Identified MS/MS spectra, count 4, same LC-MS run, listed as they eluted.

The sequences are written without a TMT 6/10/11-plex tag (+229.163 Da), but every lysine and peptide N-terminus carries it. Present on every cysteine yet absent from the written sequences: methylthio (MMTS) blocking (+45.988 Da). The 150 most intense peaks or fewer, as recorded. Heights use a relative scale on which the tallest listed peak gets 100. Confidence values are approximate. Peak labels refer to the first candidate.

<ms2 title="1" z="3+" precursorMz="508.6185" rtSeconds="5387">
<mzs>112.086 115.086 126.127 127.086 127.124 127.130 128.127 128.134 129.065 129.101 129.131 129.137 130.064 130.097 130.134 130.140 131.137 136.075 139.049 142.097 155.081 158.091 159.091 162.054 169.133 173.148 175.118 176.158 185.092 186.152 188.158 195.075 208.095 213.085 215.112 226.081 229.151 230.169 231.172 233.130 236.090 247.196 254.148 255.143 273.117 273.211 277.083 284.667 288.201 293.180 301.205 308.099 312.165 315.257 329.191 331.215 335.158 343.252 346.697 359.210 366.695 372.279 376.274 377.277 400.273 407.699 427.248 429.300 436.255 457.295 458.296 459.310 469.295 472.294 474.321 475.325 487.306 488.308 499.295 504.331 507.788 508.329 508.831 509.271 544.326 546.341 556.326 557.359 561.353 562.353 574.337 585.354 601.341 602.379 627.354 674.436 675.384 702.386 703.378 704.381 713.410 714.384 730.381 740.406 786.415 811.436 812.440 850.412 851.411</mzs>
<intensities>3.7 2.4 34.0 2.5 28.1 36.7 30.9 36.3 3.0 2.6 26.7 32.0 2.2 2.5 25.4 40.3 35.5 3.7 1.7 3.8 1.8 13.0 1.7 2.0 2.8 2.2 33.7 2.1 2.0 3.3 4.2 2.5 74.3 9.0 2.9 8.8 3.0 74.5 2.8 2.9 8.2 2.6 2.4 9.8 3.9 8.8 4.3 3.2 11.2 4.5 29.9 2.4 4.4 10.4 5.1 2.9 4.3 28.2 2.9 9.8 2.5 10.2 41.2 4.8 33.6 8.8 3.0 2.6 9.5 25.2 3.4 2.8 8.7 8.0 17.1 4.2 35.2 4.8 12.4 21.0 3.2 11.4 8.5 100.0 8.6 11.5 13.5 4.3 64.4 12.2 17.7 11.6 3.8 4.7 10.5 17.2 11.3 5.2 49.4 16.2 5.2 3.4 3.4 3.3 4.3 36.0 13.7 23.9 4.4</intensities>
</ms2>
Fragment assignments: y1 = 175.118; y3 = 329.191; y5 = 499.295; y6 = 627.354; y7 = 714.384; y8 = 811.436; b1 = 343.252; b2 = 457.295; b3 = 585.354; b4 = 713.410; y1-NH3 = 158.091; y2-NH3 = 255.143; y3-NH3 = 312.165; a1 = 315.257; a2 = 429.300; a3 = 557.359; SQG internal = 273.117; imm R-NH3 = 112.086; cleaved tag = 230.169; reporter = 126.127; reporter = 127.124; reporter = 127.130; reporter = 128.127; reporter = 128.134; reporter = 129.131; reporter = 129.137; reporter = 130.134; reporter = 130.140; reporter = 131.137; cleaved tag isotope = 231.172; b2 isotope = 458.296; y8 isotope = 812.440
Possible peptides: {"LNQQPSQGLGPR": "almost certain"}

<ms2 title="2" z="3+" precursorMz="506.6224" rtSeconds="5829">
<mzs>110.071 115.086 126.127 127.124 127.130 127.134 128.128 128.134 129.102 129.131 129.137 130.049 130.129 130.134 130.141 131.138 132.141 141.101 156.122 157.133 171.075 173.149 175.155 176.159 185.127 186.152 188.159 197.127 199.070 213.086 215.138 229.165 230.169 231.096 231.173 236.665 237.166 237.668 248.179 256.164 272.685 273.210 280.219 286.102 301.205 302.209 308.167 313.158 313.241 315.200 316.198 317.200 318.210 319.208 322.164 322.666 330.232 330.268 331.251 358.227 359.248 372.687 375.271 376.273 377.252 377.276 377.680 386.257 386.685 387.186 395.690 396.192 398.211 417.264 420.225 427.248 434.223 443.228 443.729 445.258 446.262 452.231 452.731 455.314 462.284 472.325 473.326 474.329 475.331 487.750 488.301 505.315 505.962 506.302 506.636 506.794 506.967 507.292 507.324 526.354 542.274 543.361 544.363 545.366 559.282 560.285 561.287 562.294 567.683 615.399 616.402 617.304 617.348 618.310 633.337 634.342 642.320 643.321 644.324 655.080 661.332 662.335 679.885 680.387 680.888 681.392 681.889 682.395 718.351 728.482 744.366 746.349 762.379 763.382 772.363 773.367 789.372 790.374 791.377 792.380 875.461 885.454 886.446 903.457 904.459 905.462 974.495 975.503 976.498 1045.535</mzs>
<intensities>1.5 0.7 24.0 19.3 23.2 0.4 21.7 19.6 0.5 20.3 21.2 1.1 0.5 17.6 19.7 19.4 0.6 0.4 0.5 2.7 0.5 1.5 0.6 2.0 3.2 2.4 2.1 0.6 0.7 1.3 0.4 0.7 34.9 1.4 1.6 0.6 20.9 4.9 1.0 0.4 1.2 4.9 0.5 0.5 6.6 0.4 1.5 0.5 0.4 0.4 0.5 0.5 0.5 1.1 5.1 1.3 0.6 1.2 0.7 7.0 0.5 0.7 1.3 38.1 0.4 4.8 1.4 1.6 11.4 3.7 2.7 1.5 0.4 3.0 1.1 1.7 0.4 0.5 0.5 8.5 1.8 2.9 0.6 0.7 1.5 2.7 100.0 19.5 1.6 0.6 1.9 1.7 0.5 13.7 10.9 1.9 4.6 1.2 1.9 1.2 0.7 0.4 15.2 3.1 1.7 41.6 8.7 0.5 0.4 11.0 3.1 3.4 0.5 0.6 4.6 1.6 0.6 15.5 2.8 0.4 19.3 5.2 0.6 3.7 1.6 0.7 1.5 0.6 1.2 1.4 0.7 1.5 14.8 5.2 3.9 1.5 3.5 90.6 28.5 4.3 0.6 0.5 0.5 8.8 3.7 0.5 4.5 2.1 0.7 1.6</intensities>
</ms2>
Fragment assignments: y1 = 376.273; y2 = 473.326; y2^2+ = 237.166; y3 = 544.363; y3^2+ = 272.685; y4 = 615.399; y5 = 728.482; b1 = 301.205; b2 = 358.227; b3 = 445.258; b4 = 560.285; b5 = 661.332; b6 = 790.374; b7 = 903.457; b8 = 974.495; b9 = 1045.535; y1-NH3 = 359.248; y2-H2O = 455.314; y3-H2O = 526.354; b3-H2O = 427.248; b4-H2O = 542.274; b5-H2O = 643.321; b6-H2O = 772.363; b7-H2O = 885.454; a1 = 273.210; a2 = 330.232; a3 = 417.264; a5 = 633.337; a6 = 762.379; a7 = 875.461; LA-CO internal = 157.133; LA internal = 185.127; TE-H2O internal = 213.086; TE internal = 231.096; LAA internal = 256.164; cleaved tag = 230.169; reporter = 126.127; reporter = 127.124; reporter = 127.130; reporter = 127.134; reporter = 128.128; reporter = 128.134; reporter = 129.131; reporter = 129.137; reporter = 130.129; reporter = 130.134; reporter = 130.141; reporter = 131.138; reporter isotope = 132.141; cleaved tag isotope = 231.173; y2^2+ isotope = 237.668; b1 isotope = 302.209; y1 isotope = 377.276; b3 isotope = 446.262; y2 isotope = 474.329; y2 2nd isotope = 475.331; y3 isotope = 545.366; b4 isotope = 561.287; b4 2nd isotope = 562.294; y4 isotope = 616.402; a5 isotope = 634.342; b5-H2O isotope = 644.324; b5 isotope = 662.335; a6 isotope = 763.382; b6-H2O isotope = 773.367; b6 isotope = 791.377; b6 2nd isotope = 792.380; b7 isotope = 904.459; b7 2nd isotope = 905.462; b8 isotope = 975.503; b8 2nd isotope = 976.498
Possible peptides: {"AGSDTELAAPK": "almost certain"}

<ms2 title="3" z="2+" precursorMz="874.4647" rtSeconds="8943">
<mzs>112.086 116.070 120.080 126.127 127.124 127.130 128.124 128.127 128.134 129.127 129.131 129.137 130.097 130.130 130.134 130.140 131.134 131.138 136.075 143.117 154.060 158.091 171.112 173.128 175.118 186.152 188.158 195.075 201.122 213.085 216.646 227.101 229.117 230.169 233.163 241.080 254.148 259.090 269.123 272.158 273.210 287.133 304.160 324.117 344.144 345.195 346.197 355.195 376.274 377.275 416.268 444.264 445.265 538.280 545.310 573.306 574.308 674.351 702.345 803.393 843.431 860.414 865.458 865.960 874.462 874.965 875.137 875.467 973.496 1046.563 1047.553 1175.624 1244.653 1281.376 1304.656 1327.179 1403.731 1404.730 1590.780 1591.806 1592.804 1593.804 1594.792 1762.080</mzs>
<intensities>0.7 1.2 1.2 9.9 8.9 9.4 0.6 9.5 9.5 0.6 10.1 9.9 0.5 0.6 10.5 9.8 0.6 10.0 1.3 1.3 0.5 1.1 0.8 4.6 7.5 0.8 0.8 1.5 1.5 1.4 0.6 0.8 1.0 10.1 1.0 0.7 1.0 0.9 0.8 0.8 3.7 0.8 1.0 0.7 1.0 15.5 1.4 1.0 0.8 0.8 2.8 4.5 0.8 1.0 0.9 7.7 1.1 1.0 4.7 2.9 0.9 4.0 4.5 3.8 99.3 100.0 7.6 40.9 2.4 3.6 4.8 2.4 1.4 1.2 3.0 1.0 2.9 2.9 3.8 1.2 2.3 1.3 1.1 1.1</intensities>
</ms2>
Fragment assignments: y1 = 175.118; y2 = 304.160; y11 = 1175.624; y12 = 1304.656; y13 = 1403.731; b1 = 345.195; b2 = 444.264; b3 = 573.306; b4 = 702.345; b5 = 803.393; b6 = 860.414; b7 = 973.496; b10 = 1244.653; y1-NH3 = 158.091; y2-NH3 = 287.133; a2 = 416.268; a3 = 545.310; a4 = 674.351; prec-H2O^2+ = 865.458; prec^2+ = 874.462; GI-CO internal = 143.117; GI internal = 171.112; TV-CO internal = 173.128; TV internal = 201.122; VE internal = 229.117; EE-H2O internal = 241.080; TGI-H2O internal = 254.148; EE internal = 259.090; TGI internal = 272.158; imm R-NH3 = 112.086; cleaved tag = 230.169; reporter = 126.127; reporter = 127.124; reporter = 127.130; reporter = 128.124; reporter = 128.127; reporter = 128.134; reporter = 129.127; reporter = 129.131; reporter = 129.137; reporter = 130.130; reporter = 130.134; reporter = 130.140; reporter = 131.134; reporter = 131.138; b1 isotope = 346.197; b2 isotope = 445.265; b3 isotope = 574.308; prec-H2O^2+ isotope = 865.960; prec^2+ isotope = 874.965; prec^2+ 2nd isotope = 875.467; y13 isotope = 1404.730
Possible peptides: {"DVEETGITVASLER": "almost certain"}

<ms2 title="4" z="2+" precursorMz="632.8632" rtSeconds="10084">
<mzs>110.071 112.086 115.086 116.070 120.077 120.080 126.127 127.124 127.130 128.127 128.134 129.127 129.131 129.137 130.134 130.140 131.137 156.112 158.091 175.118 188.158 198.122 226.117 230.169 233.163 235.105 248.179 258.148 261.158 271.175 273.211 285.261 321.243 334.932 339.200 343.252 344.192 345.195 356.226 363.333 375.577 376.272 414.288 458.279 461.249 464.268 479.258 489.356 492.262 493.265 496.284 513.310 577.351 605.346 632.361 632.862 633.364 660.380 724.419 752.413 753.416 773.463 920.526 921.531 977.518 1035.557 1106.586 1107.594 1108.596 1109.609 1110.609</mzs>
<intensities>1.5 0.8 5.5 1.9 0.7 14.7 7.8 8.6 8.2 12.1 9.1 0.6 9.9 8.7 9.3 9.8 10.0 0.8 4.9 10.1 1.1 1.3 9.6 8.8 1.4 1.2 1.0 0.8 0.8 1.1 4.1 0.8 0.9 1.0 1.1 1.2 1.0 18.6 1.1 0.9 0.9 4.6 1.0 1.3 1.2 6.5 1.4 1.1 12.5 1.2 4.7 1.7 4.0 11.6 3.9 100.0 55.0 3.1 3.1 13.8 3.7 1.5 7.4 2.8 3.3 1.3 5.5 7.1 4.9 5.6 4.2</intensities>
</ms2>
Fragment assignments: y1 = 175.118; y4 = 513.310; y5 = 660.380; y6 = 773.463; y7 = 920.526; b1 = 345.195; b2 = 492.262; b3 = 605.346; b4 = 752.413; b6 = 977.518; y1-NH3 = 158.091; y2-NH3 = 271.175; y4-NH3 = 496.284; a2 = 464.268; a3 = 577.351; a4 = 724.419; prec^2+ = 632.862; PQ-CO internal = 198.122; PQ internal = 226.117; FL-CO internal = 233.163; FL internal = 261.158; PQL internal = 339.200; imm R-NH3 = 112.086; imm F = 120.080; cleaved tag = 230.169; reporter = 126.127; reporter = 127.124; reporter = 127.130; reporter = 128.127; reporter = 128.134; reporter = 129.127; reporter = 129.131; reporter = 129.137; reporter = 130.134; reporter = 130.140; reporter = 131.137; b2 isotope = 493.265; prec^2+ isotope = 633.364; b4 isotope = 753.416; y7 isotope = 921.531
Possible peptides: {"DFLFPQLR": "almost certain"}

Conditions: Species listed for the study: Mus musculus and Rattus norvegicus. Protease: trypsin. Which instrument? Q Exactive HF.